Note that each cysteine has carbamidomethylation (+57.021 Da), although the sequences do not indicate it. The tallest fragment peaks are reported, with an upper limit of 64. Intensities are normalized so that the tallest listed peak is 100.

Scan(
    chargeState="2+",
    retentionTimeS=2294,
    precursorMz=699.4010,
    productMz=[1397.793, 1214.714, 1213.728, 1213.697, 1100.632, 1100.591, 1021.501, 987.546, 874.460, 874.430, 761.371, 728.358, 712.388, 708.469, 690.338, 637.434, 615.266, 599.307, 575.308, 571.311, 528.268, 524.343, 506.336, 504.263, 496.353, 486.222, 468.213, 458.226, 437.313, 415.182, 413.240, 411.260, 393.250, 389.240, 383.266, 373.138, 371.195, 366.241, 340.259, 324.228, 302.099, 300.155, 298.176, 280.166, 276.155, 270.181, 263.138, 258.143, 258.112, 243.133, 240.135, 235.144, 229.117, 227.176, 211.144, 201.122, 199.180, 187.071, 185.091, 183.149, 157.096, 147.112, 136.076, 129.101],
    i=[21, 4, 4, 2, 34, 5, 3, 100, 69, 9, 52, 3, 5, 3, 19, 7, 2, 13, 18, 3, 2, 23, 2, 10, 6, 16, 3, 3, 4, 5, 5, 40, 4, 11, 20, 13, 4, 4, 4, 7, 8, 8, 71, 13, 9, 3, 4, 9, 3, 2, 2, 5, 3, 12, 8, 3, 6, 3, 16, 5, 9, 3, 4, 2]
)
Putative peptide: SPLIILADADIEK - very strong
Modifications: none; Chemical formula: C63H108N14O21; Monoisotopic mass: 1396.7813 Da; Error: +4.4 ppm; Share of listed intensity explained: 87%; Cleavages seen: 11 of 12; Organism: Schistosoma haematobium; Precursor neutral mass: 1396.787 Da
Explained peaks: {"y_1-H2O": 129.101, "y_1": 147.112, "a_2": 157.096, "int PL-CO": 183.149, "b_2": 185.091, "int AD": 187.071, "int LI-CO": 199.180, "int DI-CO": 201.122, "int PL": 211.144, "int LI": 227.176, "int DI": 229.117, "int IE": 243.133, "y_2-H2O": 258.143, "a_3": 270.181, "y_2": 276.155, "b_3-H2O": 280.166, "b_3": 298.176, "int LAD": 300.155, "int DAD": 302.099, "int PLI": 324.228, "int LII": 340.259, "int LADA": 371.195, "int ADAD": 373.138, "a_4": 383.266, "y_3": 389.240, "b_4-H2O": 393.250, "b_4": 411.260, "int ILAD": 413.240, "int DADI": 415.182, "int PLII": 437.313, "a_5": 496.353, "y_4": 504.263, "b_5-H2O": 506.336, "b_5": 524.343, "y_5": 575.308, "b_6": 637.434, "y_6": 690.338, "b_7": 708.469, "y_7": 761.371, "y_8": 874.460, "y_9": 987.546, "y_10": 1100.632, "y_11": 1213.697, "prec": 1397.793}

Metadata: Taxonomy: Schistosoma haematobium. Sample details: strain: Egyptian strain. Enzyme used for proteolysis: trypsin. MS used: TripleTOF 5600.